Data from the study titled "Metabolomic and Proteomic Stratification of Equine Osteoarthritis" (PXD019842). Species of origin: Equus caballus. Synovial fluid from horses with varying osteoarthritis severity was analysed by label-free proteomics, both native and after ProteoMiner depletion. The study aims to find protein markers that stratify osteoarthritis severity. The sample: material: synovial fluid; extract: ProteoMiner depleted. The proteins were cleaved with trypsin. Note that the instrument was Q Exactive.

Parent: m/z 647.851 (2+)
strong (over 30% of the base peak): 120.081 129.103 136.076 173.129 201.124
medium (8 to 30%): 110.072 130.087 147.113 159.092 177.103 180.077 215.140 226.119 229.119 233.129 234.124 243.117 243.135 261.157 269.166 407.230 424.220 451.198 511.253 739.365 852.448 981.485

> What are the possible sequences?
1) SLLELDLSYNK, 0.99

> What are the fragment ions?
y1-H2O (129.103), y1-NH3 (130.087), imm. Y (136.076), y1 (147.113), a2 (173.129), b2 (201.124), LE-CO internal (215.140), LD internal (229.119), LE internal (243.135), y2 (261.157), y3 (424.220), y4 (511.253), y6 (739.365), y7 (852.448), y8 (981.485)

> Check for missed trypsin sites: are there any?
No.

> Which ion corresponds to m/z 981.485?
m/z 981.485 corresponds to y8, i.e. the last 8 residues (ELDLSYNK), charge 1+.

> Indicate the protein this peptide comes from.
Lumican (LUM, A0A9L0T021), residues 271 to 281 (other genes whose proteins hold it: 1).